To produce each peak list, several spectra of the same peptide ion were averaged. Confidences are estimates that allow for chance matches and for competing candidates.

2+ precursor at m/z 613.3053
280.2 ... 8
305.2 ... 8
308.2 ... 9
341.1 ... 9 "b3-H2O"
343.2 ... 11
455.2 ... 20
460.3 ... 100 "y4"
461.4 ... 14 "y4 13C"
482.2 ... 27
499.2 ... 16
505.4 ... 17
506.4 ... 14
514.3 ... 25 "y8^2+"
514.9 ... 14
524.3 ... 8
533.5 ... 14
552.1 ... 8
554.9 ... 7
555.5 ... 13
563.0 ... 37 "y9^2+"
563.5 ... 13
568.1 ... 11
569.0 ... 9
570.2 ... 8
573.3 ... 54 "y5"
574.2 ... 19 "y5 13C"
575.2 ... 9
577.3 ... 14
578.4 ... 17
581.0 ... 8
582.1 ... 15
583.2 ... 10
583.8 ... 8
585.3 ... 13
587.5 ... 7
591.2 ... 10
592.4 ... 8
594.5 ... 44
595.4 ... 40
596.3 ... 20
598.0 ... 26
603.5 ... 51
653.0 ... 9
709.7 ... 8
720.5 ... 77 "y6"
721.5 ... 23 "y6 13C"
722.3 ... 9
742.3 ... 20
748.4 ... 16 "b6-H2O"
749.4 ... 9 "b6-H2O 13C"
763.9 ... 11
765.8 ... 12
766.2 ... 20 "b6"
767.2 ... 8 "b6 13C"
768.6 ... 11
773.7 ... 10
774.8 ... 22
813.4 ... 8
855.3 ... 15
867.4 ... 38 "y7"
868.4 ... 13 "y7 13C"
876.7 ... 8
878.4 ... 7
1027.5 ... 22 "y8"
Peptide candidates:
1. TPC[+57.0215]FFLPTSR, confident
Modifications: carbamidomethylation on C3; Calculated mass: 1224.5961 Da; Share of listed intensity explained: 41%; Backbone bonds with an ion: 6 of 9; From protein: Queuine tRNA-ribosyltransferase accessory subunit 2 (qtr2, O14096); Residues whose order the peaks leave open: P7-R10

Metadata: Species: Schizosaccharomyces pombe. Which fragmentation method? CID. The fragment scans are low resolution (about ±0.5 m/z).